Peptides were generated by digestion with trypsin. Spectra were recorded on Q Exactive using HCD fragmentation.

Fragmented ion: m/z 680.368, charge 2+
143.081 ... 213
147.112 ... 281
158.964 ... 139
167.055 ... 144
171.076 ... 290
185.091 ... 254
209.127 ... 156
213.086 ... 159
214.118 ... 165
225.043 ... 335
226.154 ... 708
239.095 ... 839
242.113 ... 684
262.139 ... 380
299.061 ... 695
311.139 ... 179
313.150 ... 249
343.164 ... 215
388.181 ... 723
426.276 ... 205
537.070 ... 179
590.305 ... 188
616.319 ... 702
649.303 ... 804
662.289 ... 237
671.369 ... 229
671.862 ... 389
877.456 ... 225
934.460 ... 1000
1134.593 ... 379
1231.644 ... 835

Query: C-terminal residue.
Lysine (K)

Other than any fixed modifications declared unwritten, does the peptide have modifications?
No.

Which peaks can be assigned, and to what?
147.112: y1
262.139: y2
590.305: y5
877.456: y8
934.460: y9
1134.593: y11
1231.644: y12
616.319: y12^2+
226.154: b2
426.276: b4
209.127: b2-NH3
671.369: parent-H2O^2+
671.862: parent-NH3^2+
185.091: internal-PS
214.118: internal-GGV

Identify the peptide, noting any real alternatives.
* KPSIGGVMSQLDK - 99%

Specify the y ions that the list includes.
y1, y2, y5, y8, y9, y11 and y12.

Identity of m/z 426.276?
It is b4 at m/z 426.276: the first 4 residues (KPSI), charge 1+.

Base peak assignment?
The ion y9 gives the peak at m/z 934.460; it corresponds to the last 9 residues (GGVMSQLDK), charge 1+.

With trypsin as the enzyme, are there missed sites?
The peptide contains none.